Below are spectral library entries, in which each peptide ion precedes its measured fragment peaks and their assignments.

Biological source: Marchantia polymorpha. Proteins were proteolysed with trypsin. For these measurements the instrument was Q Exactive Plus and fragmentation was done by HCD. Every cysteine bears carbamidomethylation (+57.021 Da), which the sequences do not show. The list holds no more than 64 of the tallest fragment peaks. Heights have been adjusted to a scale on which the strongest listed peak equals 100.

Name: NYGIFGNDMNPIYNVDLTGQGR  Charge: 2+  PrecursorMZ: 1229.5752
114.210 4
120.081 8 imm F
126.055 5
136.075 11 imm Y
138.054 9
140.882 7
148.077 6
149.624 4
175.118 11 y1
204.085 11
210.745 4
232.139 17 y2
250.118 8 a2
267.127 4
278.113 40 b2
335.133 53 b3
348.017 4
348.142 5
417.218 32 y4
420.221 13 a4
448.216 16 b4
495.445 5
500.314 5
518.265 28 y5
631.354 23 y6
632.341 5
636.433 4
679.249 8
746.374 35 y7
845.436 16 y8
847.328 7
959.483 40 y9
995.400 7 b9-NH3
1013.427 9
1109.434 12 b10-NH3
1122.551 43 y10
1123.537 14
1126.465 7 b10
1185.395 5
1221.047 8 precursor-NH3++
1235.642 6 y11
1332.685 100 y12
1433.694 6
1446.701 18
1577.733 12
1692.739 7
1863.866 21 y17
1871.883 7
2010.885 12
Estimated confidence: 99%

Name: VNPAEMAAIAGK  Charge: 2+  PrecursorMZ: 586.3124
101.071 3
120.081 12
129.102 8 y1-H2O
130.086 3 y1-NH3
136.075 50
141.102 6
143.117 3
147.112 9 y1
169.097 14
171.113 3
173.128 37
175.119 6
181.096 3
183.148 3
186.123 5 a2
197.091 7 b2-NH3
199.107 4
201.123 19
204.134 4 y2
209.091 7
211.144 5
214.118 13 b2
216.096 3
227.101 3
249.159 12
272.159 14
275.170 6 y3
286.162 3
294.180 20
298.137 7 internal PAE
322.175 4
334.689 28
340.186 4
343.234 7
345.220 6
371.229 4 y4-NH3
402.233 3
457.244 7
459.248 4
479.753 39 y10++
485.240 3
512.265 3
529.284 6
530.325 6 y6
558.320 5
569.284 3
571.239 3
571.322 13
651.348 3
661.368 8 y7
668.371 100
668.490 3
670.368 3
684.330 3
689.363 11
790.409 12 y8
802.447 15
813.439 7
831.437 13
861.446 8 y9
901.509 6
944.515 6
958.500 19 y10
972.552 24
Estimated confidence: 99%

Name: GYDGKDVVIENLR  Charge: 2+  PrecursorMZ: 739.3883
101.071 6
102.055 5 imm E
106.392 4
110.071 9
118.068 24
120.081 8
129.102 55
136.075 15 imm Y
147.113 10
157.060 6
175.118 27 y1
186.123 30 internal GK
193.097 37 a2
201.122 9
210.024 5
215.138 5
221.091 18 b2
229.117 6
246.181 4
274.121 6
283.140 19
288.203 7 y2
301.149 19 internal DGK
336.118 11 b3
348.095 5
348.880 4
357.178 5 internal IEN
373.209 5
393.140 7 b4
400.220 4 internal GKDV
402.245 18 y3
416.175 6 internal DGKD
432.252 6
503.225 5 b5-H2O
521.234 7 b5
531.288 19 y4
543.318 11 y9++
571.830 26 y10++
582.272 4
629.343 25 y11++
636.258 17 b6
644.372 36 y5
645.353 6
692.823 5
717.313 5 b7-H2O
720.818 4
721.853 7
730.380 15 precursor-H2O++
735.328 16 b7
743.437 62 y6
766.359 8
801.462 5
812.395 4
834.397 11 b8
842.507 44 y7
933.442 4
957.533 100 y8
1067.913 4
1085.624 9 y9
1089.499 9
1104.476 6
1142.640 14 y10
1203.526 9
1257.659 16 y11
Estimated confidence: 99%

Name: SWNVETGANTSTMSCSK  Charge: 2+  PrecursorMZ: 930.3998
103.380 6
130.065 10
130.086 6 y1-NH3
132.080 11
138.280 6
147.113 11 y1
152.619 5
159.091 11 imm W
175.119 7
186.124 30 internal NV-CO
187.086 15
214.118 28 internal NV
234.145 17 y2
246.124 44 a2
274.118 95 b2
301.127 11 internal WN
343.160 16 internal NVE
354.121 6
360.164 21 a3
388.160 100 b3
394.176 22 y3
442.205 7
455.303 6
459.234 21 a4
469.211 6 b4-H2O
481.207 44 y4
487.231 34 b4
517.204 6
572.253 6
598.258 6 b5-H2O
599.249 10 b5-NH3
612.244 23 y5
616.269 10 b5
669.762 5
713.297 23 y6
718.323 6
800.329 21 y7
815.401 37
825.345 6
827.364 6 b8-H2O
872.901 6
901.371 24 y8
921.405 7 precursor-H2O++
921.889 10 precursor-NH3++
983.412 10
1015.417 36 y9
1054.445 10
1086.463 18 y10
1087.442 10
1091.500 8
1143.474 79 y11
1155.493 11
1226.500 11 y12-H2O
1227.490 11 y12-NH3
1244.522 91 y12
1337.533 6
1355.554 20 y13-H2O
1373.562 98 y13
1375.529 8
1472.638 23 y14
1473.611 15
1474.593 7
1586.656 16 y15
1898.058 6
Estimated confidence: 99%

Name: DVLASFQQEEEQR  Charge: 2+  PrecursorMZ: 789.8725
101.071 5 imm Q
105.158 3
120.081 10 imm F
131.170 6
139.062 3
143.117 3
157.134 8 internal LA-CO
175.118 15 y1
185.128 12 internal LA
187.107 53 a2
187.144 3
200.102 7
207.112 6 internal SF-CO
215.102 92 b2
228.134 3
233.131 4
235.107 3 internal SF
254.149 4 internal LAS-H2O
257.122 3 internal QQ
272.160 8 internal LAS
276.133 6 internal FQ
283.164 5
288.134 3
300.191 3 a3
301.149 3
303.177 20 y2
312.191 11
328.186 66 b3
399.223 20 b4
431.195 6
432.220 12 y3
441.231 3
464.709 5 y7-H2O++
468.244 7 b5-H2O
473.714 5 y7++
486.254 6 b5
547.243 3 y8++
561.262 18 y4
582.247 3 y9-NH3++
590.759 3 y9++
615.309 3 b6-H2O
617.272 3 y10-H2O++
673.817 4 y11-H2O++
682.824 3 y11++
690.302 18 y5
800.351 6 y6-H2O
801.335 5 y6-NH3
818.361 40 y6
928.412 8 y7-H2O
929.392 15 y7-NH3
946.235 3
946.421 46 y7
1093.488 47 y8
1162.502 6 y9-H2O
1163.481 6
1164.521 9
1180.520 100 y9
1233.554 7 y10-H2O
1234.523 5 y10-NH3
1251.557 62 y10
1277.591 3
1364.641 14 y11
1365.608 3
1378.647 3
Estimated confidence: 99%